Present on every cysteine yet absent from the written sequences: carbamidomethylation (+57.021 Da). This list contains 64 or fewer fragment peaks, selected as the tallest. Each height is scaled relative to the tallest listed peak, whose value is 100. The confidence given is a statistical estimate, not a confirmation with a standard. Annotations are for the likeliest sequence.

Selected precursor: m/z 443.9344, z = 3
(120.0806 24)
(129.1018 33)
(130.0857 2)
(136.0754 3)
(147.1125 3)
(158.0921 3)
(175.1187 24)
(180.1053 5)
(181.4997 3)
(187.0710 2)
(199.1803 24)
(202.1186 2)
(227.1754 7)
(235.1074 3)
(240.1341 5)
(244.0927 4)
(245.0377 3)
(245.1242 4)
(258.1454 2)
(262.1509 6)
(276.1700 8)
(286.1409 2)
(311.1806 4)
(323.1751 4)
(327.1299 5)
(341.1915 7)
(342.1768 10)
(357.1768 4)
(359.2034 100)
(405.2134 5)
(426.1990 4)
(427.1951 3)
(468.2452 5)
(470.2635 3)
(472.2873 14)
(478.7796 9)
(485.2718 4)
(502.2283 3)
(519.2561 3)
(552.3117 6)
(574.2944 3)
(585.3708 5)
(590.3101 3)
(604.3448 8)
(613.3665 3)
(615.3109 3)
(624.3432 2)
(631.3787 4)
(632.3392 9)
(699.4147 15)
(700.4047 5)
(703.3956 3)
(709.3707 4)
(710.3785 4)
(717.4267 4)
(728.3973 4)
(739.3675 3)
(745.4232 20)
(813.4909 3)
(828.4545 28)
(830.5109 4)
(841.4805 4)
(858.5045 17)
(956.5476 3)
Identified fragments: 175.1187 is y1 +R | 262.1509 is y2 +S | 359.2034 is y3 +P | 180.1053 is y3²⁺ | 472.2873 is y4 +I | 585.3708 is y5 +L | 699.4147 is y6 +N | 828.4545 is y7 +E | 956.5476 is y8 +K | 478.7796 is y8²⁺ | 552.3117 is y9²⁺ +F | 227.1754 is b2 +LL | 631.3787 is b5 +FKE | 745.4232 is b6 +N | 858.5045 is b7 +L | 158.0921 is y1-NH3 | 245.1242 is y2-NH3 | 341.1915 is y3-H2O | 342.1768 is y3-NH3 | 470.2635 is y8-NH3²⁺ | 613.3665 is b5-H2O | 728.3973 is b6-NH3 | 841.4805 is b7-NH3 | 199.1803 is a2 | 717.4267 is a6 | 830.5109 is a7 | 240.1341 is int(KE-H2O) | 244.0927 is int(EN) | 258.1454 is int(KE) | 276.1700 is int(FK) | 357.1768 is int(ENL) | 405.2134 is int(FKE) | 485.2718 is int(KENL) | 519.2561 is int(FKEN) | 120.0806 is imm(F)
Suggested sequence: LLFKENLIPSR (very high)
Modified residues: none | Explained intensity: 74% | Cleavages seen: 9 of 10 | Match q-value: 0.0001 | Order not fixed by the main ion series: none

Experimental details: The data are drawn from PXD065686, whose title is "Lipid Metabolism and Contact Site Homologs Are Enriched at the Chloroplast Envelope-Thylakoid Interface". The sample was taken from Lathyrus oleraceus. Sample details: material: chloroplast membrane fraction; extract: sucrose gradient membrane fraction, in-gel tryptic digest. Proteolysis was carried out with trypsin. Measured on Orbitrap Eclipse.